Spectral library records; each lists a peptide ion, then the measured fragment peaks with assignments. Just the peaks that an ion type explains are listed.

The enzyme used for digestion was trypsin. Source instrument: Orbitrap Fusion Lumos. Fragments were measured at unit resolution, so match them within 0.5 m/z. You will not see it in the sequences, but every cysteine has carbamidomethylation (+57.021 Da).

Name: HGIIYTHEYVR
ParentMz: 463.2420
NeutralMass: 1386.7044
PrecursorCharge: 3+
ms2:
- mz: 175.21
  intensity: 7
  ion: "y1"
- mz: 195.20
  intensity: 13
  ion: "b2"
- mz: 308.31
  intensity: 16
  ion: "b3"
- mz: 352.43
  intensity: 51
  ion: "y5^2+"
- mz: 403.01
  intensity: 25
  ion: "y6^2+ or b7-H2O^2+"
- mz: 411.80
  intensity: 14
  ion: "b7^2+"
- mz: 421.35
  intensity: 31
  ion: "b4"
- mz: 437.34
  intensity: 38
  ion: "y3"
- mz: 457.59
  intensity: 45
  ion: "p-H2O^3+"
- mz: 476.40
  intensity: 24
  ion: "b8^2+"
- mz: 484.41
  intensity: 17
  ion: "y7^2+"
- mz: 541.01
  intensity: 26
  ion: "y8^2+"
- mz: 548.37
  intensity: 12
  ion: "y4-H2O"
- mz: 566.37
  intensity: 100
  ion: "y4"
- mz: 584.33
  intensity: 29
  ion: "b5"
- mz: 597.53
  intensity: 9
  ion: "y9^2+"
- mz: 626.07
  intensity: 37
  ion: "y10^2+"
- mz: 657.45
  intensity: 9
  ion: "a6"
- mz: 667.39
  intensity: 30
  ion: "b6-H2O"
- mz: 685.37
  intensity: 30
  ion: "b6"
- mz: 703.38
  intensity: 64
  ion: "y5"
- mz: 704.27
  intensity: 7
  ion: "y5 iso1"
- mz: 786.43
  intensity: 7
  ion: "y6-H2O"
- mz: 804.42
  intensity: 46
  ion: "y6"
- mz: 949.53
  intensity: 7
  ion: "y7-H2O"
- mz: 967.49
  intensity: 54
  ion: "y7"
- mz: 1080.62
  intensity: 17
  ion: "y8"
Assignment confidence: 99%

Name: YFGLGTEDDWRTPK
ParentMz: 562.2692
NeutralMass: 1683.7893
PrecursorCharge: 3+
ms2:
- mz: 244.25
  intensity: 5
  ion: "y2"
- mz: 283.20
  intensity: 21
  ion: "a2"
- mz: 311.25
  intensity: 5
  ion: "b2"
- mz: 345.27
  intensity: 5
  ion: "y3"
- mz: 501.39
  intensity: 3
  ion: "y4"
- mz: 574.53
  intensity: 6
  ion: "y9^2+"
- mz: 602.98
  intensity: 30
  ion: "y10^2+"
- mz: 659.66
  intensity: 11
  ion: "y11^2+"
- mz: 670.51
  intensity: 6
  ion: "y5-NH3"
- mz: 679.05
  intensity: 12
  ion: "y12-H2O^2+"
- mz: 688.04
  intensity: 100
  ion: "y12^2+"
- mz: 752.47
  intensity: 5
  ion: "y13-H2O^2+"
- mz: 761.59
  intensity: 31
  ion: "y13^2+"
- mz: 802.48
  intensity: 6
  ion: "y6"
- mz: 917.52
  intensity: 8
  ion: "y7"
- mz: 1046.53
  intensity: 6
  ion: "y8"
- mz: 1204.57
  intensity: 8
  ion: "y10"
Assignment confidence: 99%

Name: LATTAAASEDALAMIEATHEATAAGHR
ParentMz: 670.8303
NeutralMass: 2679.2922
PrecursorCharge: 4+
ms2:
- mz: 440.28
  intensity: 9
  ion: "y4"
- mz: 458.36
  intensity: 9
  ion: "b5"
- mz: 475.34
  intensity: 14
  ion: "y9^2+"
- mz: 511.36
  intensity: 10
  ion: "y5"
- mz: 529.41
  intensity: 9
  ion: "b6"
- mz: 561.57
  intensity: 11
  ion: "y11^2+"
- mz: 626.12
  intensity: 33
  ion: "y12^2+"
- mz: 682.62
  intensity: 45
  ion: "y13^2+"
- mz: 683.46
  intensity: 11
  ion: "y7"
- mz: 748.15
  intensity: 61
  ion: "y14^2+"
- mz: 783.68
  intensity: 100
  ion: "y15^2+"
- mz: 812.53
  intensity: 17
  ion: "y8"
- mz: 839.90
  intensity: 16
  ion: "y16^2+"
- mz: 866.66
  intensity: 17
  ion: "b18^2+ or y17-H2O^2+"
- mz: 875.73
  intensity: 17
  ion: "y17^2+"
- mz: 913.54
  intensity: 11
  ion: "b10-H2O"
- mz: 949.53
  intensity: 16
  ion: "y9"
- mz: 984.51
  intensity: 18
  ion: "b11-H2O"
- mz: 997.75
  intensity: 18
  ion: "y19^2+"
- mz: 1002.51
  intensity: 14
  ion: "b11"
- mz: 1041.27
  intensity: 29
  ion: "y20^2+"
- mz: 1050.56
  intensity: 12
  ion: "y10"
- mz: 1076.77
  intensity: 17
  ion: "y21^2+ or b22-H2O^2+"
- mz: 1121.64
  intensity: 10
  ion: "y11"
- mz: 1250.61
  intensity: 10
  ion: "y12"
Assignment confidence: 99%

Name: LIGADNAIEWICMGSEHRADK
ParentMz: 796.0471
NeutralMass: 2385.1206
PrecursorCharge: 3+
ms2:
- mz: 199.26
  intensity: 20
  ion: "a2"
- mz: 227.26
  intensity: 6
  ion: "b2"
- mz: 542.31
  intensity: 6
  ion: "b10^2+"
- mz: 626.48
  intensity: 8
  ion: "y5"
- mz: 745.58
  intensity: 10
  ion: "y12^2+"
- mz: 758.50
  intensity: 21
  ion: "y20^3+"
- mz: 810.13
  intensity: 16
  ion: "y13^2+"
- mz: 842.59
  intensity: 6
  ion: "y7"
- mz: 857.58
  intensity: 11
  ion: "y14-H2O^2+"
- mz: 866.70
  intensity: 18
  ion: "y14^2+"
- mz: 899.57
  intensity: 13
  ion: "y8"
- mz: 901.77
  intensity: 9
  ion: "y15^2+"
- mz: 958.91
  intensity: 7
  ion: "y16^2+"
- mz: 1007.76
  intensity: 10
  ion: "y17-H2O^2+"
- mz: 1016.75
  intensity: 19
  ion: "y17^2+"
- mz: 1030.52
  intensity: 12
  ion: "y9"
- mz: 1072.27
  intensity: 19
  ion: "y19-NH3^2+"
- mz: 1080.79
  intensity: 100
  ion: "y19^2+"
- mz: 1137.29
  intensity: 12
  ion: "y20^2+"
- mz: 1190.58
  intensity: 32
  ion: "y10"
- mz: 1303.65
  intensity: 18
  ion: "y11"
- mz: 1489.71
  intensity: 22
  ion: "y12"
- mz: 1618.75
  intensity: 22
  ion: "y13"
- mz: 1731.84
  intensity: 6
  ion: "y14"
Assignment confidence: 99%

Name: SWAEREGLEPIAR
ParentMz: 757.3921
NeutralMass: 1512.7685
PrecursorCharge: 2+
ms2:
- mz: 175.24
  intensity: 16
  ion: "y1"
- mz: 246.18
  intensity: 10
  ion: "y2 or a2"
- mz: 274.22
  intensity: 12
  ion: "b2"
- mz: 439.39
  intensity: 10
  ion: "y4-NH3"
- mz: 456.38
  intensity: 48
  ion: "y4"
- mz: 521.03
  intensity: 29
  ion: "y9^2+"
- mz: 578.32
  intensity: 8
  ion: "b10^2+"
- mz: 585.46
  intensity: 14
  ion: "y5"
- mz: 621.00
  intensity: 9
  ion: "y11^2+"
- mz: 630.40
  intensity: 9
  ion: "b5"
- mz: 748.62
  intensity: 44
  ion: "p-H2O^2+"
- mz: 866.52
  intensity: 9
  ion: "y8-H2O"
- mz: 884.51
  intensity: 27
  ion: "y8"
- mz: 901.52
  intensity: 8
  ion: "a8"
- mz: 929.43
  intensity: 12
  ion: "b8"
- mz: 1023.64
  intensity: 18
  ion: "y9-NH3"
- mz: 1030.55
  intensity: 17
  ion: "a9"
- mz: 1058.54
  intensity: 100
  ion: "b9"
- mz: 1152.66
  intensity: 17
  ion: "y10-NH3"
- mz: 1223.69
  intensity: 35
  ion: "y11-NH3"
- mz: 1240.64
  intensity: 13
  ion: "y11"
- mz: 1268.65
  intensity: 21
  ion: "b11"
- mz: 1311.71
  intensity: 20
  ion: "a12"
- mz: 1339.71
  intensity: 38
  ion: "b12"
Assignment confidence: 99%